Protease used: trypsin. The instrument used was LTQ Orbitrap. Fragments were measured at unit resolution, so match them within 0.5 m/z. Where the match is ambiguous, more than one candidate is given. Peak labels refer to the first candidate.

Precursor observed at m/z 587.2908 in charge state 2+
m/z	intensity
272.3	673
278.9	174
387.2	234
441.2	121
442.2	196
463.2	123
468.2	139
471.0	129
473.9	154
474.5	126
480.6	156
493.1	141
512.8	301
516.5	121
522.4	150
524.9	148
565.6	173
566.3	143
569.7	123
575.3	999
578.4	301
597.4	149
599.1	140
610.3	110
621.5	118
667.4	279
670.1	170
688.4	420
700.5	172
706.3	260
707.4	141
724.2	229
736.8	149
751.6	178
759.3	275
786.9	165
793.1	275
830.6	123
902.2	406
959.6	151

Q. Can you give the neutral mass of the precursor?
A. 1172.567 Da, which is the difference m/z − 1.00728 multiplied by 2.

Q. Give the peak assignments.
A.
- 272.3: y2 +PR
- 575.3: y5 +TSD
- 688.4: y6 +L
- 959.6: y9 +DGV
- 700.5: b7
- 902.2: b9 +SD
- 468.2: b5-H2O
- 387.2: b4 or y3
- 578.4: prec-H2O 2+

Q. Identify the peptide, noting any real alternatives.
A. DVDGVLTSDPR
Confidence: confident, 99%

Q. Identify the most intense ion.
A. m/z 575.3 is y5: the last 5 residues (TSDPR), charge 1+.